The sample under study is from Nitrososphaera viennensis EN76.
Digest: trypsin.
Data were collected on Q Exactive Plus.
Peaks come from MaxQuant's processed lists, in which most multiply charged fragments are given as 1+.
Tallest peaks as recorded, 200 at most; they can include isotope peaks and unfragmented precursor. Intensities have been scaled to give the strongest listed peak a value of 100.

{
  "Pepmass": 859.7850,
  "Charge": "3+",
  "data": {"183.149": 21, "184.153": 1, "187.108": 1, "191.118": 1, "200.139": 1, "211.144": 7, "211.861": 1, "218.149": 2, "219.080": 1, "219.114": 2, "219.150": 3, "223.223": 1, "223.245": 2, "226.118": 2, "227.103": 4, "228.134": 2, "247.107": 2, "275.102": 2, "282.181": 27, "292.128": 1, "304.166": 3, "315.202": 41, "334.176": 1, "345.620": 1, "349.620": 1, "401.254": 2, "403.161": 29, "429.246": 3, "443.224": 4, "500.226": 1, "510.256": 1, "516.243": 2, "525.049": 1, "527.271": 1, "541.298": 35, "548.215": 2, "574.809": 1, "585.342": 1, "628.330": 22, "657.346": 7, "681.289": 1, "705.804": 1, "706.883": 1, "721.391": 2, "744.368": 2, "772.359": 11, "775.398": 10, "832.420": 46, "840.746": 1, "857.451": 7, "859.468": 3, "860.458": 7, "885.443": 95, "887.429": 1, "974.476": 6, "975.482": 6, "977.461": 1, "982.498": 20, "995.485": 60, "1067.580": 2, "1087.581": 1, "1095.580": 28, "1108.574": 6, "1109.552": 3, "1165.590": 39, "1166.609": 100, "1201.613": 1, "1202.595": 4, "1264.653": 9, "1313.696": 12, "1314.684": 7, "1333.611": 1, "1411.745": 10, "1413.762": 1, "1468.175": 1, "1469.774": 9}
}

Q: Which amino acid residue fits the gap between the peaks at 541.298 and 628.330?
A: Gap: 87.032 | Match: serine (S) | Residue mass: 87.032

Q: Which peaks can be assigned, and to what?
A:
* 218.149 = y2
* 315.202 = y3
* 541.298 = y5
* 628.330 = y6
* 775.398 = y7
* 832.420 = y8
* 995.485 = y9
* 1108.574 = y10
* 1165.590 = y11
* 1264.653 = y12
* 772.359 = b7
* 885.443 = b8
* 443.224 = b8(2+)
* 982.498 = b9
* 1095.580 = b10
* 1166.609 = b11
* 1313.696 = b12
* 657.346 = b12(2+)
* 706.883 = b13(2+)
* 1469.774 = b14
* 200.139 = y2-H2O
* 574.809 = b11-H2O(2+)
* 744.368 = a7
* 857.451 = a8
* 1067.580 = a10
* 183.149 = internal LP-CO
* 191.118 = internal AF-CO
* 211.144 = internal LP
* 219.114 = internal AF
* 227.103 = internal PE
* 282.181 = internal PIA
* 292.128 = internal GFS
* 304.166 = internal FVG
* 334.176 = internal GIY
* 585.342 = internal PIAFVG
* 184.153 = internal LP-CO 13C

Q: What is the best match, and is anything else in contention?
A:
1. RAQEETGLPIAFVGIYGFSPEPAK: 99%

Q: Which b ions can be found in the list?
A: b7, b8, b9, b10, b11, b12, b13 and b14.

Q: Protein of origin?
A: Putative haloacid dehalogenase domain protein hydrolase (NVIE_023550, A0A060HN64), residues 263 to 286.